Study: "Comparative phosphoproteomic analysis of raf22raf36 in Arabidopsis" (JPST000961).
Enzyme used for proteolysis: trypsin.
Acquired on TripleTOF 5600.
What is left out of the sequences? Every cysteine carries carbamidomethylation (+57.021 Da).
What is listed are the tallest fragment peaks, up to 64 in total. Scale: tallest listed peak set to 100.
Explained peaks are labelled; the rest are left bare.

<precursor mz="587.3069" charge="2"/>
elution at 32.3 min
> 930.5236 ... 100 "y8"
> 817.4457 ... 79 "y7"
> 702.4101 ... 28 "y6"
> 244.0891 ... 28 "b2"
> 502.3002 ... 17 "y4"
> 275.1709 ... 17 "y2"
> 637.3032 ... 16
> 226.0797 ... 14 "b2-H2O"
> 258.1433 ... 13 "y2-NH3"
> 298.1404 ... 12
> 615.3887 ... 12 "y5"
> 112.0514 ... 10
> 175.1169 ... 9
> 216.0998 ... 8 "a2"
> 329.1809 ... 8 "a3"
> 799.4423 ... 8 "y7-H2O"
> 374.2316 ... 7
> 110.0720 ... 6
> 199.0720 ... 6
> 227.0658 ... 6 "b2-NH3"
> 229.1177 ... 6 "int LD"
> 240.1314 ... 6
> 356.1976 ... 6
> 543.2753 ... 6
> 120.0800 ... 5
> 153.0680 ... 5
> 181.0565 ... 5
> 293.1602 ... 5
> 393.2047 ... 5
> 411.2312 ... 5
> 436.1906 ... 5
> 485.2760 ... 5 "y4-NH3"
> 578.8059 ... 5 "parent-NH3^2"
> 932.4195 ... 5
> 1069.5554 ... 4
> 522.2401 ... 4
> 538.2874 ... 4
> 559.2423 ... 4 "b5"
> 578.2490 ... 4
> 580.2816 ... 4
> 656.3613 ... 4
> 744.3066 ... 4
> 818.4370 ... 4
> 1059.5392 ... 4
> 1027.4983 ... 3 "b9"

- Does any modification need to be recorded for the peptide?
  No modification to report.

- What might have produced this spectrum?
  1) NELDSLQVQK, 0.99